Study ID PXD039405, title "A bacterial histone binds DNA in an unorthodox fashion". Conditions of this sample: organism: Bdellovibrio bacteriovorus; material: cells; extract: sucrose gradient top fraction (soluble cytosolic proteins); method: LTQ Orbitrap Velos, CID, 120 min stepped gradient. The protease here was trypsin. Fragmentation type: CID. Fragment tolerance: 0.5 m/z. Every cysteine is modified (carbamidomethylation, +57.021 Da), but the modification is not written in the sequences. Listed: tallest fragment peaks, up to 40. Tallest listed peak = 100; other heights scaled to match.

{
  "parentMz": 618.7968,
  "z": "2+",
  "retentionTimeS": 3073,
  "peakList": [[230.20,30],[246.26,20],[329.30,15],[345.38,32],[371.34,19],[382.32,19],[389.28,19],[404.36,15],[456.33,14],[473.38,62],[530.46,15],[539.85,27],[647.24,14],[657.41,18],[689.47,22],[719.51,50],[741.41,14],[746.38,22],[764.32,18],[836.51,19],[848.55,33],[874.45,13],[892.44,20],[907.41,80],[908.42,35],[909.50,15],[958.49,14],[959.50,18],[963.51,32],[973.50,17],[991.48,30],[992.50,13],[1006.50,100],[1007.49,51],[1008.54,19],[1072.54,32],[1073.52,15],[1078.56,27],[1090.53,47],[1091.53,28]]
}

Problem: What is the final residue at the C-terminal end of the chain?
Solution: That is lysine (K).

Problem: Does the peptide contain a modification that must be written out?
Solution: Yes - oxidation on M6.

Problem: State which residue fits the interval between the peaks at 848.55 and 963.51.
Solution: Observed 114.96, residue mass 115.03, matched to aspartate (D).

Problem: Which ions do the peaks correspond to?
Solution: y2 +VK 246.26, y3 +V 345.38, y4 +Q 473.38, y6 +M[+15.9949]V 719.51, y7 +E 848.55, y8 +D 963.51, y9 +D 1078.56, y9^2 539.85, b4 389.28, b7 +EM[+15.9949]V 764.32, b8 +Q 892.44, b9 +V 991.48, b10 +V 1090.53, y4-17 456.33, b4-18 371.34, b6-18 647.24, b7-18 746.38, b8-18 874.45, b9-18 973.50, b10-18 1072.54, b9 iso1 992.50, b10 iso1 1091.53

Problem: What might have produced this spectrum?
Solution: GTDDEM[+15.9949]VQVVK
Confidence: secure, 99%

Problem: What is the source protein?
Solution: Putative amidase (Bd2708, Q6MJR1, Bdellovibrio bacteriovorus), residues 285 to 295.

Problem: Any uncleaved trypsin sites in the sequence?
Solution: Zero missed sites.

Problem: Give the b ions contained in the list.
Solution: b4, b7, b8, b9 and b10.

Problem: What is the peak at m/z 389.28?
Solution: Identity of m/z 389.28: b4 - the first 4 residues (GTDD), charge 1+.